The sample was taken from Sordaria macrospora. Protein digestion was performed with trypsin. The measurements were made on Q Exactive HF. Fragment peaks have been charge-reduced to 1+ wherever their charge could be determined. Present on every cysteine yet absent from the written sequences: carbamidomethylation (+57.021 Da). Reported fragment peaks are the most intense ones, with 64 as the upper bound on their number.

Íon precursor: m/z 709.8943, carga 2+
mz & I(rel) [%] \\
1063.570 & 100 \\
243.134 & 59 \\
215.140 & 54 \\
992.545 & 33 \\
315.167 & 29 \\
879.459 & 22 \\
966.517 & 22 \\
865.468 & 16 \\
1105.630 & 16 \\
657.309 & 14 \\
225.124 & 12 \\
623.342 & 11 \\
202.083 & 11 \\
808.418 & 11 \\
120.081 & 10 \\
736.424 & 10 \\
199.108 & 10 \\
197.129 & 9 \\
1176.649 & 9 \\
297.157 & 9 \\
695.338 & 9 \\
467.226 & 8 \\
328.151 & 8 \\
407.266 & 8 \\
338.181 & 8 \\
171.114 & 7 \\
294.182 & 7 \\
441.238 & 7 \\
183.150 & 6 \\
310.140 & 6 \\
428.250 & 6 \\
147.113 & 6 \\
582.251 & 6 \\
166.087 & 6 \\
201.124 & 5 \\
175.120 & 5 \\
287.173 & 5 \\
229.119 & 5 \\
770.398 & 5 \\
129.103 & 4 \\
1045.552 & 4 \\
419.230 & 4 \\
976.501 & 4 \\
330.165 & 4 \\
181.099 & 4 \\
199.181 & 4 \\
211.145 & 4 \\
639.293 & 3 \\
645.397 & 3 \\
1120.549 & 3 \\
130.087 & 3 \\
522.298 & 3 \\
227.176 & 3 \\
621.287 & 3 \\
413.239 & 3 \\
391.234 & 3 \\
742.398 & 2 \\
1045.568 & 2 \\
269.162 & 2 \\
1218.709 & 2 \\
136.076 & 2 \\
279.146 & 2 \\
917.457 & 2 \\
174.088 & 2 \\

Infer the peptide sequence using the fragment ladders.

The uncharged mass of the precursor at m/z 709.8943 (2+) is 1417.774 Da.

Reading from the C-terminal end, the y series starts at water plus a proton (19.018):
y1 147.113: +128.095 = K
y2 294.182: +147.069 = F
y3 407.266: +113.084 = L/I
y4 522.298: +115.032 = D
y5 623.342: +101.044 = T
y6 736.424: +113.082 = L/I
y7 865.468: +129.044 = E
y8 966.517: +101.049 = T
y9 1063.570: +97.053 = P
y10 1176.649: +113.079 = L/I
Interval from the last y ion to the full peptide (MH+): 242.13 = a mass that would fit E + L/I, or K + N

The steps fix [gap 242.13]LPTELTDLFK, where a mass stands for residues that they leave open. L stands for leucine or isoleucine, which have the same mass.

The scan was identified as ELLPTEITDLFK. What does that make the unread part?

- EL: calculated 242.127, observed 242.13
Its calculated mass is 1417.770 Da, and the precursor gives 1417.774.

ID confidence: 0.99
Fragment matches: 120.08 [Imm-F] | 129.10 [y1-H2O] | 130.09 [y1-NH3] | 147.11 [y1] | 171.11 [int(PT-CO)] | 181.10 [int(PT-H2O)] | 183.15 [int(LP-CO)] | 199.11 [int(PT)] | 199.18 [int(LL-CO)] | 201.12 [int(DL-CO)] | 211.15 [int(LP)] | 215.14 [a2] | 225.12 [b2-H2O] | 227.18 [int(LL)] | 229.12 [int(DL)] | 243.13 [b2] | 294.18 [y2] | 310.14 [int(PTE-H2O)] | 328.15 [int(PTE)] | 330.17 [int(ITD)] | 407.27 [y3] | 441.24 [int(LPTE)] | 522.30 [y4] | 623.34 [y5] | 657.31 [int(PTEITD)] | 736.42 [y6] | 865.47 [y7] | 966.52 [y8] | 1045.55 [y9-H2O] | 1063.57 [y9] | 1176.65 [y10]